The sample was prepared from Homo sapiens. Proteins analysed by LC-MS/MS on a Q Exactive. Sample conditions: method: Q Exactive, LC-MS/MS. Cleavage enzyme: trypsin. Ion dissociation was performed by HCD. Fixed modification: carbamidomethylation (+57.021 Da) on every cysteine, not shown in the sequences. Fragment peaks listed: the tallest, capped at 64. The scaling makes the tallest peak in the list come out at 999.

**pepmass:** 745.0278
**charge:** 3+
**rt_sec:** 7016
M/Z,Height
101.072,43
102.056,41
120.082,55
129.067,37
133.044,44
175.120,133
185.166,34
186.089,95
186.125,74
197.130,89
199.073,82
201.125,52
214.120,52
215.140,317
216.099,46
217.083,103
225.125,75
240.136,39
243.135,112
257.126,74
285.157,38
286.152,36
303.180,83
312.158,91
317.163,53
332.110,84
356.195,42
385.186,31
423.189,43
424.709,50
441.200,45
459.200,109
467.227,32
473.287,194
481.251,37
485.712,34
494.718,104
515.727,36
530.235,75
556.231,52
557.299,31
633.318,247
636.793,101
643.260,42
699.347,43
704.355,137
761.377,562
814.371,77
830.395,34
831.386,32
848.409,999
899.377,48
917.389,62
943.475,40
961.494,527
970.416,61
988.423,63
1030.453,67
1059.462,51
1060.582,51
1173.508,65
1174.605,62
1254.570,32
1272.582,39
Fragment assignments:
mz,ion
175.12,y1
303.18,y2
473.29,y4
633.32,y5
317.16,y5++
704.36,y6
761.38,y7
848.41,y8
424.71,y8++
961.49,y9
481.25,y9++
1174.61,y11
243.14,b2
917.39,b8
988.42,b9
1059.46,b10
1173.51,b11
1272.58,b12
286.15,y2-NH3
830.40,y8-H2O
831.39,y8-NH3
943.48,y9-H2O
225.13,b2-H2O
312.16,b3-H2O
441.20,b4-H2O
556.23,b5-H2O
643.26,b6-H2O
899.38,b8-H2O
970.42,b9-H2O
1254.57,b12-H2O
102.06,a1
215.14,a2
129.07,int(GA)
186.09,int(AN)
186.13,int(NV-CO)
199.07,int(SE-H2O)
201.13,int(LS)
214.12,int(NV)
216.10,int(SQ)
217.08,int(SE)
257.13,int(QQ)
285.16,int(ANV)
332.11,int(SEN(deam))
356.20,int(AANV)
385.19,int(QAAN)
101.07,imm(Q)
133.04,imm(C(cam))
Ranking: {"ELSEN(deam)SQQAANVLSGACGLQR": "80%", "ELSENSQ(deam)QAANVLSGACGLQR": "10%", "ELSENSQQ(deam)AANVLSGACGLQR": "5%"}
From protein: Acyl-coenzyme A synthetase ACSM2A, mitochondrial (ACSM2A, Q08AH3)
Residues: 85-105